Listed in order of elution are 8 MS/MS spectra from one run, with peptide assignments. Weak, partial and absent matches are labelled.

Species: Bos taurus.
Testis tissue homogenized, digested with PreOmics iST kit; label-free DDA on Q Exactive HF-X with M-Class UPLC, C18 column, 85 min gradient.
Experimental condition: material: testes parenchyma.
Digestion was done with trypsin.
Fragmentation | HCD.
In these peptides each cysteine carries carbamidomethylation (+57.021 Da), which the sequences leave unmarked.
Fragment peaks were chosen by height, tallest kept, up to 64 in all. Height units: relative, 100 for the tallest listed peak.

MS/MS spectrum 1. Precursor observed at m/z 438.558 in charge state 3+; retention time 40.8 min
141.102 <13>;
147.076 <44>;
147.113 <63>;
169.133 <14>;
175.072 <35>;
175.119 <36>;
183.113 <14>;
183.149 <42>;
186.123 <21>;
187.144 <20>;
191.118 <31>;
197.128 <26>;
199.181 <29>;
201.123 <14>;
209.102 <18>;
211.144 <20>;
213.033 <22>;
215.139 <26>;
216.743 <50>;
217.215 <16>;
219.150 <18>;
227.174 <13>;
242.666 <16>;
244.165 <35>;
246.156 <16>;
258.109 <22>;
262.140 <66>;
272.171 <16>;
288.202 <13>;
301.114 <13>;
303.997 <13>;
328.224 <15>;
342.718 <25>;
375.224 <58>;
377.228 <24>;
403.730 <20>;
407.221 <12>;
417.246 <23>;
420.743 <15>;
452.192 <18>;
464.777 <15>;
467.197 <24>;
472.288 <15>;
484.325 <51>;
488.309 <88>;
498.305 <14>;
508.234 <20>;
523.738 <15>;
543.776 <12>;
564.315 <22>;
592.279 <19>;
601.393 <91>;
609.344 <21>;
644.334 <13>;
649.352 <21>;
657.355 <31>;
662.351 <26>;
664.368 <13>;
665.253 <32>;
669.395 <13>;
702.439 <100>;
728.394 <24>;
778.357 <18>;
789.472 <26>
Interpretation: LNSDAGFHSLPR
Posterior probability: 0.90
Modifications: none
Intensity explained: 8%
Ions assigned: 175.119 = y1, 272.171 = y2, 407.221 = y7²⁺, 472.288 = y4, 543.776 = y10²⁺, 592.279 = y11-NH3²⁺, 609.344 = y5
Apparently also in the isolation window: SSTLLIDK (2+), giving 147.113 = y1, 175.072 = b2, 262.140 = y2, 375.224 = y3, 488.309 = y4, 601.393 = y5, 702.439 = y6, 789.472 = y7

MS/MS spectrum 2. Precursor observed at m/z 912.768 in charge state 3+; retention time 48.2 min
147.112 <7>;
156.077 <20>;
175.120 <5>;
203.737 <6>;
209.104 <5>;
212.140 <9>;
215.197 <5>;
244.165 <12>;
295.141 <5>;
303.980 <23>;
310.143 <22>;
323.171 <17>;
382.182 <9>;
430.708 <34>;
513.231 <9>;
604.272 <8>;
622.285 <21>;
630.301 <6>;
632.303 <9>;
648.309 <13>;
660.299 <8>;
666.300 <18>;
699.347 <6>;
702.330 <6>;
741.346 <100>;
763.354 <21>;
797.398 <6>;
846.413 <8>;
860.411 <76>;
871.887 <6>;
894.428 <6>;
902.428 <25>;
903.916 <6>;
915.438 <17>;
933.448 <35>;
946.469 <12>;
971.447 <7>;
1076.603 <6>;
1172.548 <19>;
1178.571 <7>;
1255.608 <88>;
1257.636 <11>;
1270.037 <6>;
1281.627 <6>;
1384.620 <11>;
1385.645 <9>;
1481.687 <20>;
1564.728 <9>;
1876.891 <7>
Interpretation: HATPGPSPTSPPQPPDPSQPPPGPMQH
Posterior probability: 0.90
Modifications: none
Intensity explained: 76%
Ions assigned: 156.077 = y1, 209.104 = b2, 310.143 = int(PPD), 323.171 = int(PPQ), 382.182 = y7²⁺, 430.708 = y8²⁺, 622.285 = int(PPDPSQ), 630.301 = b7-H2O, 632.303 = int(PPQPPD), 648.309 = b7, 666.300 = y6, 741.346 = y14²⁺, 763.354 = y7, 846.413 = b9, 860.411 = y8, 902.428 = y17²⁺, 915.438 = b10-H2O, 933.448 = b10, 971.447 = y9-NH3, 1172.548 = y11, 1255.608 = b13, 1384.620 = y13, 1481.687 = y14, 1564.728 = b16, 1876.891 = b19

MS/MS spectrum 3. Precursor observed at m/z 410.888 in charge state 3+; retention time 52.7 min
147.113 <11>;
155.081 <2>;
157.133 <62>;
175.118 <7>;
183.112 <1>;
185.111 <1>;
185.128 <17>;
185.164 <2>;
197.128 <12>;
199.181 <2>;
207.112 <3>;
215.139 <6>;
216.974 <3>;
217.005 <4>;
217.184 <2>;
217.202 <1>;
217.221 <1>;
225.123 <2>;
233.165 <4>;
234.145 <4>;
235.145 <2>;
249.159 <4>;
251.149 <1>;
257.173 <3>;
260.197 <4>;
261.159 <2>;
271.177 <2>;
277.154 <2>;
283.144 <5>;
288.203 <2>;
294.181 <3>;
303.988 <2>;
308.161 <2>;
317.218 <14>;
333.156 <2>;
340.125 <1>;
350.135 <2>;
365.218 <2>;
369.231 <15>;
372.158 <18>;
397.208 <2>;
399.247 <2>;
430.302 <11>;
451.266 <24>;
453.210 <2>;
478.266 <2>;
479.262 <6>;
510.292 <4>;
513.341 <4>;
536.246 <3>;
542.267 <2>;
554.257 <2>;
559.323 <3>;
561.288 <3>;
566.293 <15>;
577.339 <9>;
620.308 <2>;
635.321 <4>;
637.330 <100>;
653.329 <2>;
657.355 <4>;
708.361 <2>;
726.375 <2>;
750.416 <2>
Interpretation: SDHLTVVNAFK
Posterior probability: 0.90
Modifications: none
Intensity explained: 9%
Ions assigned: 147.113 = y1, 183.112 = y3²⁺, 277.154 = y2-NH3, 294.181 = y2, 340.125 = b3, 365.218 = y3, 453.210 = b4, 479.262 = y4, 536.246 = b5-H2O, 554.257 = b5, 635.321 = b6-H2O, 653.329 = b6

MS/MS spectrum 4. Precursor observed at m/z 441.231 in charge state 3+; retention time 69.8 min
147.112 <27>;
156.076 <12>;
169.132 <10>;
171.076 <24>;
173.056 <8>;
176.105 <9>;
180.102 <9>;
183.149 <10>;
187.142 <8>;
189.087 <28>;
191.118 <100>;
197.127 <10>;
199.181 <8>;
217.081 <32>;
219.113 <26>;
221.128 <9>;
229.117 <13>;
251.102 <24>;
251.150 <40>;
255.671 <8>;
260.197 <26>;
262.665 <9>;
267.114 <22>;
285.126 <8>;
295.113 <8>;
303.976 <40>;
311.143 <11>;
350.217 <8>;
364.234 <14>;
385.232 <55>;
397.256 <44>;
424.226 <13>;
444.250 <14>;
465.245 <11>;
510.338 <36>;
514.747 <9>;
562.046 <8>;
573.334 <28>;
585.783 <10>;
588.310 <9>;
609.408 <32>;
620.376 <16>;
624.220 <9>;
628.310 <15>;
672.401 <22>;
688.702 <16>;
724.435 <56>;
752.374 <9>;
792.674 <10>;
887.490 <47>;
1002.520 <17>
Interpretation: AFTDYDVIHLK
Posterior probability: 0.99
Modifications: none
Intensity explained: 54%
Ions assigned: 147.112 = y1, 189.087 = int(TD-CO), 191.118 = a2, 217.081 = int(TD), 219.113 = b2, 251.150 = int(IH), 255.671 = y4²⁺, 260.197 = y2, 350.217 = int(VIH), 364.234 = int(IHL), 397.256 = y3, 444.250 = y7²⁺, 465.245 = int(DVIH), 510.338 = y4, 609.408 = y5, 724.435 = y6, 887.490 = y7, 1002.520 = y8

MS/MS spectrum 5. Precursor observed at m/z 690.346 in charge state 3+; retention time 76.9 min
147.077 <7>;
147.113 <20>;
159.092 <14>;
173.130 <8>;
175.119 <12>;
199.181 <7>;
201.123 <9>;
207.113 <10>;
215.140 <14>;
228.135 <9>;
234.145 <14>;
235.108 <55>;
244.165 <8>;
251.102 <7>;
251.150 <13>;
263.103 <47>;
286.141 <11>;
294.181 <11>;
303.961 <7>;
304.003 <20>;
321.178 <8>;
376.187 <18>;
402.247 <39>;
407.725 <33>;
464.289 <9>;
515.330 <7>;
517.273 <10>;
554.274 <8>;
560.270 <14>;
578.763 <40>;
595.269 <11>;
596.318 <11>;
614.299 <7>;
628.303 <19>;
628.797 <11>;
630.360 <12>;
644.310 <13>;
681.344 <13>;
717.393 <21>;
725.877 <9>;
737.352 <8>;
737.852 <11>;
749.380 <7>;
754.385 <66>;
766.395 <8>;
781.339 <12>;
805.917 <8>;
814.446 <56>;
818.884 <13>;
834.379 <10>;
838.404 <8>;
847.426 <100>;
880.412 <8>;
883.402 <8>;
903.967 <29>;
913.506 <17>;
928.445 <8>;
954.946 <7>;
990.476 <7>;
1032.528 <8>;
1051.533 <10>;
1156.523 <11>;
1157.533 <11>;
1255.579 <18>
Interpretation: DFIWGHREDVPSLDGAVR
Posterior probability: 0.99
Modifications: none
Intensity explained: 63%
Ions assigned: 159.092 = imm. W, 173.130 = int(SL-CO), 175.119 = y1, 201.123 = int(SL), 228.135 = int(GAV), 235.108 = a2, 263.103 = b2, 286.141 = int(LDG), 376.187 = b3, 402.247 = y4, 407.725 = y8²⁺, 517.273 = y5, 578.763 = b9²⁺, 628.303 = b10²⁺, 630.360 = y6, 717.393 = y7, 725.877 = y13²⁺, 754.385 = y14²⁺, 814.446 = y8, 847.426 = y15²⁺, 903.967 = y16²⁺, 913.506 = y9, 1156.523 = b9, 1157.533 = b9 M+1, 1255.579 = b10

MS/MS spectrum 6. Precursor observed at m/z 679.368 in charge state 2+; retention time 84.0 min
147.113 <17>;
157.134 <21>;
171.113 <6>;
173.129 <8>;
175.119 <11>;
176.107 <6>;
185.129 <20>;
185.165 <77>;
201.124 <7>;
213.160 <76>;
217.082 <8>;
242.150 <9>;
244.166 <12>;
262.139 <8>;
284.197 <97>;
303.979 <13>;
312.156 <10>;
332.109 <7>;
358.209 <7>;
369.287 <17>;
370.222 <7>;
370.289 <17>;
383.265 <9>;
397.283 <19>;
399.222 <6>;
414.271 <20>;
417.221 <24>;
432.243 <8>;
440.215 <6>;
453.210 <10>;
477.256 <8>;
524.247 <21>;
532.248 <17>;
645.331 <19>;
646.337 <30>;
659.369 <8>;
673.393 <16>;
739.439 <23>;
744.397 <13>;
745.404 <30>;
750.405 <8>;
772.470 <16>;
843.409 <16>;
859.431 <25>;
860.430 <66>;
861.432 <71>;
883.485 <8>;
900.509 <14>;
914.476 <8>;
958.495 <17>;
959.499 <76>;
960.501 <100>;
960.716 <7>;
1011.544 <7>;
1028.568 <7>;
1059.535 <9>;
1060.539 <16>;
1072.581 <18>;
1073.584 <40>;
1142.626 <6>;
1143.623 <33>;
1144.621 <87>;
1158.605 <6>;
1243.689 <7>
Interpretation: ESIQQVLQAVDK
Posterior probability: 0.90
Modifications: none
Intensity explained: 9%
Ions assigned: 147.113 = y1, 217.082 = b2, 262.139 = y2, 312.156 = b3-H2O, 432.243 = y4, 440.215 = b4-H2O, 673.393 = y6, 772.470 = y7, 883.485 = y8-NH3, 900.509 = y8, 1011.544 = y9-NH3, 1028.568 = y9
Apparently also in the isolation window: LVAIVDVIDQNR (2+), giving 175.119 = y1, 213.160 = b2, 284.197 = b3, 397.283 = b4, 417.221 = y3, 532.248 = y4, 645.331 = y5, 744.397 = y6, 859.431 = y7, 958.495 = y8

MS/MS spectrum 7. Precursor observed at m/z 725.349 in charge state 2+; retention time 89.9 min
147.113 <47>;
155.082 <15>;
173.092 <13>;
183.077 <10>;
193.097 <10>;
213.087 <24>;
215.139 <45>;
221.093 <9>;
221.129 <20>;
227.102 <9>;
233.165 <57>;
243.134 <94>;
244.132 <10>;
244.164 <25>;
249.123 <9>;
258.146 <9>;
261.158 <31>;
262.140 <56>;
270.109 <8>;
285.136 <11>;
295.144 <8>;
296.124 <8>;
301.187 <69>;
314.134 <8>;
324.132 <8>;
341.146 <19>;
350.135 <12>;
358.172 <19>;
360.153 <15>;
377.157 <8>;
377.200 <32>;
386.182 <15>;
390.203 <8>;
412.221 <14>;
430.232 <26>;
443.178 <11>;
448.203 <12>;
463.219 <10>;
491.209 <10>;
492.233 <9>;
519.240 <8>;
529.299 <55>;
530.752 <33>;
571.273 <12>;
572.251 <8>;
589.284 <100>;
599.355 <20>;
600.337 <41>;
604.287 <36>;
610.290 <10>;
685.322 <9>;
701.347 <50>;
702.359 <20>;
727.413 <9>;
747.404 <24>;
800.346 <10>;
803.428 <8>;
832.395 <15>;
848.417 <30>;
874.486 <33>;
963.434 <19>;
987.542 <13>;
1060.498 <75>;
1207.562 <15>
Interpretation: LEFPDFPIDDNK
Posterior probability: 0.99
Modifications: none
Intensity explained: 33%
Ions assigned: 147.113 = y1, 215.139 = a2, 243.134 = b2, 244.132 = y2-NH3, 261.158 = y2, 358.172 = y3-H2O, 390.203 = b3, 491.209 = y4, 530.752 = y9²⁺, 685.322 = int(PDFPID), 701.347 = y6, 848.417 = y7, 963.434 = y8, 1060.498 = y9, 1207.562 = y10
Apparently also in the isolation window: GYELLFQPEVVR (2+), giving 221.093 = b2, 350.135 = b3, 463.219 = b4, 599.355 = y5, 727.413 = y6

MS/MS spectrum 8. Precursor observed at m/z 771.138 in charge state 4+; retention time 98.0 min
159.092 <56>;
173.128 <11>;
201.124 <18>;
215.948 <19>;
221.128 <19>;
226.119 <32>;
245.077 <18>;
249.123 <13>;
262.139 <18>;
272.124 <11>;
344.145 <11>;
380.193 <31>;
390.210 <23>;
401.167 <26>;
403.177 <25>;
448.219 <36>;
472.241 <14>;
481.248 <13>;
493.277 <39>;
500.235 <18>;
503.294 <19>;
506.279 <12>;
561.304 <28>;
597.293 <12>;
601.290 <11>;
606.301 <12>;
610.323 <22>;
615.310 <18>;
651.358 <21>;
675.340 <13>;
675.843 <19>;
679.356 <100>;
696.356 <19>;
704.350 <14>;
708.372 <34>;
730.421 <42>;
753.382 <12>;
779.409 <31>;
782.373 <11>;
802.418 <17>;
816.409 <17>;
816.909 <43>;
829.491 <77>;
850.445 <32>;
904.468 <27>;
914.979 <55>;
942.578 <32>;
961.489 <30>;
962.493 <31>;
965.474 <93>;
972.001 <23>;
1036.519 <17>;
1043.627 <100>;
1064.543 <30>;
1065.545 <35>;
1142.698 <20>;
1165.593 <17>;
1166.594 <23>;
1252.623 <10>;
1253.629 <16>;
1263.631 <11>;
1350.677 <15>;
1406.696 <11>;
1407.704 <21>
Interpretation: FSWIEVTFENPQVQIHASPEHVVMTR
Posterior probability: 0.60
Ions assigned: 159.092 = imm. W, 403.177 = b3-H2O, 506.279 = y4, 610.323 = y16³⁺, 802.418 = y14²⁺, 914.979 = y16²⁺, 972.001 = y17²⁺, 1036.519 = y18²⁺, 1263.631 = y11
Apparently also in the isolation window: IEHLWPQGPSTVDAAFLWDK (3+), giving 262.139 = y2, 380.193 = b3, 448.219 = y3, 493.277 = b4, 561.304 = y4, 679.356 = b5, 708.372 = y5, 779.409 = y6, 850.445 = y7, 904.468 = b7, 961.489 = b8, 965.474 = y8, 1064.543 = y9, 1165.593 = y10, 1252.623 = y11, 1406.696 = y13